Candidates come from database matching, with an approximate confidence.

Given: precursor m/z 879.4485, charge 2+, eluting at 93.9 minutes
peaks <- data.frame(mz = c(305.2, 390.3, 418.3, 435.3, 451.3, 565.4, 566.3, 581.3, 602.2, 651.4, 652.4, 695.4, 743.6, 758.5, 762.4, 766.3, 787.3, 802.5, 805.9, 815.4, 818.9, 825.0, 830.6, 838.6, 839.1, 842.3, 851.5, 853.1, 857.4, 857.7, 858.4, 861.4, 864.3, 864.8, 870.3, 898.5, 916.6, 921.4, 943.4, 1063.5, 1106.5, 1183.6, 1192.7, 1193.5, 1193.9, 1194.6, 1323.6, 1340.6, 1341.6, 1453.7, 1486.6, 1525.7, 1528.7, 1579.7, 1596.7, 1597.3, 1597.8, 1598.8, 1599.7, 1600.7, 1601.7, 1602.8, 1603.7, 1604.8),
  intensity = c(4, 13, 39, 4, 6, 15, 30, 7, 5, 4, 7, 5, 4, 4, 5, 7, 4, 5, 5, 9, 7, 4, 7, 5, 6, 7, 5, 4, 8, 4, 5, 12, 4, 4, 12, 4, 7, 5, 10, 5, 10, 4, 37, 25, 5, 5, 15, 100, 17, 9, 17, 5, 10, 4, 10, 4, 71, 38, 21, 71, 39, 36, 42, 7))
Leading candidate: (+304.21)-IFSYTFEMYPR
Posterior probability: 99%
Other contenders: nothing close
Chemical formula: C78[13C]7H121N15[15N]2O21S | Monoisotopic mass: 1756.8819 Da | Error: +0.3 ppm | Backbone bonds with an ion: 9 of 10 | Protein match: Zinc carboxypeptidase (KY5_5133c, A0A291QEK4) | Residues: 388-398 | Protein's organism: Streptomyces formicae | Residues the ladder does not order: P10-R11
Peak identities:
ion	m/z
a1+	390.3
b1+	418.3
y3+	435.3
b2+	565.4
y4+	566.3
b3+	652.4
y5+	695.4
b4+	815.4
y6+	842.3
parent-H2O++	870.3
b5-H2O+	898.5
b5+	916.6
y7+	943.4
b6+	1063.5
y8+	1106.5
b7+	1192.7
y9+	1193.5
b8+	1323.6
y10+	1340.6
y10+ 13C	1341.6
b9+	1486.6

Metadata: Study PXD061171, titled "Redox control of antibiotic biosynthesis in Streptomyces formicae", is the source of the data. Source species: Streptomyces formicae. Proteolysis: trypsin. Instrument used: Orbitrap Eclipse. Fragmentation used: CID. Fragment m/z values are accurate only to about 0.5.